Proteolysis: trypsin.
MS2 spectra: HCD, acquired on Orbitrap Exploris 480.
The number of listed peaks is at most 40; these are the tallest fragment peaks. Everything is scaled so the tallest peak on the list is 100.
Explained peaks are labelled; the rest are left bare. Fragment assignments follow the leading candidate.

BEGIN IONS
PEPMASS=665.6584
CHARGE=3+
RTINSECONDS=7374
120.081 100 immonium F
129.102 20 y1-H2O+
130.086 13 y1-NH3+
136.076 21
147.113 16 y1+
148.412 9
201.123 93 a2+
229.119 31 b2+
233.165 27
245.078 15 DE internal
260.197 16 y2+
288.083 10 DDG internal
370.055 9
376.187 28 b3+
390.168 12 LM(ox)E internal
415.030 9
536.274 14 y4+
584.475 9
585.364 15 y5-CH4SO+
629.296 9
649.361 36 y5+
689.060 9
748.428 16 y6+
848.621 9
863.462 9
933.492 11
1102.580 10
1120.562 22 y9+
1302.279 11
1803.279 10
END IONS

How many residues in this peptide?
It has 17 residues.

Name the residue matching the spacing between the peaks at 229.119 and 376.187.
Between the peaks lies a gap of 147.068, matching phenylalanine (F), for which the residue mass is 147.068.

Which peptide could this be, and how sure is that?
DIFLDDGVDEQVLM(ox)ELK (prob. 99%)